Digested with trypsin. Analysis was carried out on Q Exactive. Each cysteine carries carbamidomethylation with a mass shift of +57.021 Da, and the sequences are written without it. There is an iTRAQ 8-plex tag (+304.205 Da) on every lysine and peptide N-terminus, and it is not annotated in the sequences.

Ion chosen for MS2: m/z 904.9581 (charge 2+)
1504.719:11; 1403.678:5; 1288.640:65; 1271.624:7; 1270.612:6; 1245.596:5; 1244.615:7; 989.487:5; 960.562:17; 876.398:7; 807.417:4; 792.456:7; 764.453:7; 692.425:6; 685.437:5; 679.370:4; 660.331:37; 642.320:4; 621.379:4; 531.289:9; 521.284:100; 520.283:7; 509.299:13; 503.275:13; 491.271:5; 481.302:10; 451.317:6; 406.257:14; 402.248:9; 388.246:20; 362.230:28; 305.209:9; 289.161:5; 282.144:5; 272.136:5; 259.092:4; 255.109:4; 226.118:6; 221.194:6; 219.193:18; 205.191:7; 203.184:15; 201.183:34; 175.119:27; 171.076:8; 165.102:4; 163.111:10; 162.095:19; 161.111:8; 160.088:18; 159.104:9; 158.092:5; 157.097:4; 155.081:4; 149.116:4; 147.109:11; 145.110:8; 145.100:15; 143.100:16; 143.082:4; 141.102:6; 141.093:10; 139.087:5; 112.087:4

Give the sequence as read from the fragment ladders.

The precursor is at m/z 904.9581, its charge is 2+, and its neutral mass is 1807.902 Da.

For the y series, read from the C-terminus and start from water plus a proton (19.018):
y1 175.119: +156.101 = R
y2 289.161: +114.042 = N
y3 402.248: +113.087 = L/I
y4 531.289: +129.041 = E
y5 660.331: +129.042 = E
y7 876.398: +216.067 = possibly D + T, or E + S (order not shown)
y8 989.487: +113.089 = L/I
y ion 1288.640: +299.153 = possibly L/I + W (order not shown)
y ion 1403.678: +115.038 = D
Taking the last y ion from MH+ leaves 405.23 = T with the terminal +304.21

Start at 1.007 (a proton) and follow the b series from the N-terminus:
b1 406.257: +405.250 = T with the terminal +304.21
b2 521.284: +115.027 = D

These singly charged ions give only part of the sequence: TD<gap 299.153>L<gap 216.067>EELNR. I and L are not distinguished.

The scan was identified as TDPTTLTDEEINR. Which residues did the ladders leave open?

PTT weighs 299.148, for the gap of 299.153.
TD weighs 216.075, for the gap of 216.067.
Peptide mass: 1807.911 Da (calculated).

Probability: 0.99
Annotation:
  175.119 y1 +R
  289.161 y2 +N
  402.248 y3 +I
  531.289 y4 +E
  660.331 y5 +E
  876.398 y7 +TD
  989.487 y8 +L
  1288.640 y11 +PTT
  1403.678 y12 +D
  406.257 b1 +T
  521.284 b2 +D
  158.092 y1-NH3
  272.136 y2-NH3
  642.320 y5-H2O
  1270.612 y11-H2O
  1271.624 y11-NH3
  503.275 b2-H2O
  259.092 EE internal
  112.087 R-NH3 immonium